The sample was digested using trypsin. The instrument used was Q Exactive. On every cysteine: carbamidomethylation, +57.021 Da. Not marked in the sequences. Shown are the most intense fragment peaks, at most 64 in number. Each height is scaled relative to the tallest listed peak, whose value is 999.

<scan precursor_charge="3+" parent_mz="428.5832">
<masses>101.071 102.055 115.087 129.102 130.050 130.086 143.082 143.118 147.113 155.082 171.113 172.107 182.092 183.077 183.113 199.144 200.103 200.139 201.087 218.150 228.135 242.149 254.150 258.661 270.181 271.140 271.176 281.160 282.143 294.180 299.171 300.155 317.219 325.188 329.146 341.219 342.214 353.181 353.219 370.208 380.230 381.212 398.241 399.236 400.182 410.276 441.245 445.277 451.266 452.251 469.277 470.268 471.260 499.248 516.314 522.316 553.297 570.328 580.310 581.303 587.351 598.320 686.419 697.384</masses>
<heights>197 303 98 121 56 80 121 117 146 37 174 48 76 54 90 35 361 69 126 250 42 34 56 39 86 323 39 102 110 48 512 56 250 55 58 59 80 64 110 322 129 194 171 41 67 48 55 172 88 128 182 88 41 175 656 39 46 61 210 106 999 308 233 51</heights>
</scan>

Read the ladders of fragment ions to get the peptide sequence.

A precursor at m/z 428.5832 with charge 3+ means a neutral mass of 1282.728 Da.

The y ions, taken from the C-terminus, build up from water plus a proton (19.018):
y1 147.113: +128.095 = K
y2 218.150: +71.037 = A
y3 317.219: +99.069 = V
y4 445.277: +128.058 = Q
y5 516.314: +71.037 = A
y6 587.351: +71.037 = A
y7 686.419: +99.068 = V
Delta (MH+ - last y): 597.32 = an unassigned stretch

b fragments, read from the N-terminus, starting with one proton (1.007):
b2 200.103: +199.096 = a gap that fits A + Q (order open)
b3 299.171: +99.068 = V
b4 398.241: +99.070 = V
b5 469.277: +71.036 = A
b6 598.320: +129.043 = E
b7 697.384: +99.064 = V

Partial sequence: <gap 199.096>VVAEVAAQVAK.

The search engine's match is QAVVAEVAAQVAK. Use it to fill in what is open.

199.096: QA, 199.096 by calculation
Total: 1282.725 Da calculated, 1282.728 Da from the precursor.

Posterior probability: 0.99
Peak annotations:
  101.071 a1
  102.055 imm. E
  115.087 internal AA-CO
  129.102 y1-H2O
  130.086 y1-NH3
  143.082 internal AA
  143.118 internal AV-CO
  147.113 y1
  171.113 internal AV
  172.107 a2
  182.092 b2-H2O
  183.077 b2-NH3
  199.144 internal VV
  200.103 b2
  200.139 y2-H2O
  201.087 internal AE
  218.150 y2
  228.135 internal QV
  242.149 internal VAA
  258.661 y5++
  270.181 internal AVV
  271.140 internal AAQ
  271.176 a3
  281.160 b3-H2O
  282.143 b3-NH3
  294.180 y6++
  299.171 b3
  300.155 internal VAE
  317.219 y3
  341.219 internal AVVA
  370.208 internal VAAQ
  380.230 b4-H2O
  381.212 b4-NH3
  398.241 b4
  445.277 y4
  451.266 b5-H2O
  452.251 b5-NH3
  469.277 b5
  516.314 y5
  570.328 y6-NH3
  580.310 b6-H2O
  587.351 y6
  598.320 b6
  686.419 y7
  697.384 b7